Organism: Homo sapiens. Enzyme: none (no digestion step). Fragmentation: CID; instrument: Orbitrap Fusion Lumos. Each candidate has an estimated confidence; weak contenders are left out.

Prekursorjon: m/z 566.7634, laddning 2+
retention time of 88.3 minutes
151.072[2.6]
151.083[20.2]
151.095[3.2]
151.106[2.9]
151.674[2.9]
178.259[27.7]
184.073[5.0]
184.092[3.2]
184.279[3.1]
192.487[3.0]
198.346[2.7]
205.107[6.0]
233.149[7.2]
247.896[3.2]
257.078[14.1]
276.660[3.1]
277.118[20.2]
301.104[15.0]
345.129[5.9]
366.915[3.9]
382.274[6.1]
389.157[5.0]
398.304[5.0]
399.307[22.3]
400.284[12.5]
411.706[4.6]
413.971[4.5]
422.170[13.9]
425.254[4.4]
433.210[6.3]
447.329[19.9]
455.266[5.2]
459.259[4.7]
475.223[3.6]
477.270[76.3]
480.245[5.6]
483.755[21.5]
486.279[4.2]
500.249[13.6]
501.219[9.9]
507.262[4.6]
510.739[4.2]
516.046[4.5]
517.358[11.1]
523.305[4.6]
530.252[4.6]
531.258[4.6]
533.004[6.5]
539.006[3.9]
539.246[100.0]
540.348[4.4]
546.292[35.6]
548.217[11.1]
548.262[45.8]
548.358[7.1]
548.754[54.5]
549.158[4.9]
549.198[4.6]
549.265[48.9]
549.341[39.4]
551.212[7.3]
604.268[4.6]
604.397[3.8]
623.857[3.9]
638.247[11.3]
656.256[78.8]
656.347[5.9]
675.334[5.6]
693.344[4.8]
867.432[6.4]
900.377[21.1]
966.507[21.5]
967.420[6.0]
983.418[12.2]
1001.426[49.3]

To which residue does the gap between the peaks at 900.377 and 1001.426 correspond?
gap=101.049; residue=threonine (T); residue mass=101.048

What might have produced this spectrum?
EYFESPFTI
Confidence: highly likely

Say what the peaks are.
656.256 (b5), 477.270 (y4), 1001.426 (b8), 546.292 (y5-H2O), 900.377 (b7), 422.170 (b3-H2O), 983.418 (b8-H2O), 638.247 (b5-H2O), 551.212 (b4-H2O), 233.149 (y2), 433.210 (SPFT internal), 675.334 (y6-H2O), 693.344 (y6), 459.259 (y4-H2O)

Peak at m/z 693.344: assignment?
The peak at m/z 693.344 comes from y6, that is, the last 6 residues (ESPFTI), charge 1+.

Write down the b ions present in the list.
b5, b7 and b8.